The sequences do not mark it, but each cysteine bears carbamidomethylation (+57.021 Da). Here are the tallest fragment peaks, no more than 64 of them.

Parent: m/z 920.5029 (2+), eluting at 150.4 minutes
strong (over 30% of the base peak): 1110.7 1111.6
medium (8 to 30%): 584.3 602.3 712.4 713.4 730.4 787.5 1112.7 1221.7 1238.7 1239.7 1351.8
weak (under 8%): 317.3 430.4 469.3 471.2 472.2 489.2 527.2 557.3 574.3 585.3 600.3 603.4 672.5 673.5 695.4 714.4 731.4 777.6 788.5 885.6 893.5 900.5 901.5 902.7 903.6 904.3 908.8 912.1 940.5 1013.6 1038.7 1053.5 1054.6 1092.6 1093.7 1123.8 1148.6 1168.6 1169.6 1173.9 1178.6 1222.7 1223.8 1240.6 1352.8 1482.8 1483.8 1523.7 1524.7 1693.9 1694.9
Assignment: GSAAAMLQPLLDNQIGLK, 0.99
Calculated monoisotopic mass: 1838.9924 Da
Precursor mass error: -0.6 ppm
Intensity explained: 83%
Bonds covered: 12 of 17
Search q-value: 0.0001
Peak annotations: 317.3 is y3+, 430.4 is y4+, 471.2 is b6-H2O+, 489.2 is b6+, 574.3 is a7+, 584.3 is b7-H2O+, 602.3 is b7+, 603.4 is b7+ iso1, 672.5 is y6+, 673.5 is y6+ iso1, 712.4 is b8-H2O+, 730.4 is b8+, 731.4 is b8+ iso1, 777.6 is y14++, 787.5 is y7+, 788.5 is y7+ iso1, 900.5 is y8+, 901.5 is y8+ iso1, 940.5 is b10+, 1013.6 is y9+, 1053.5 is b11+, 1054.6 is b11+ iso1, 1092.6 is y10-H2O+, 1093.7 is y10-NH3+, 1110.7 is y10+, 1111.6 is y10+ iso1, 1168.6 is b12+, 1221.7 is y11-NH3+, 1222.7 is y11-NH3+ iso1, 1238.7 is y11+, 1239.7 is y11+ iso1, 1351.8 is y12+, 1352.8 is y12+ iso1, 1482.8 is y13+, 1483.8 is y13+ iso1, 1523.7 is b15+, 1524.7 is b15+ iso1, 1693.9 is b17+

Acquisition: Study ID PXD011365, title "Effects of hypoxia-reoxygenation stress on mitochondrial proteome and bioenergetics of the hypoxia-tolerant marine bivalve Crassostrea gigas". Taxonomy: Magallana gigas. Experimental condition: material: gill mitochondria; extract: phosphoprotein-enriched mitochondrial proteins. Digestion was done with trypsin. Fragmentation mode: CID. Low-resolution MS/MS; allow 0.5 m/z on fragment masses.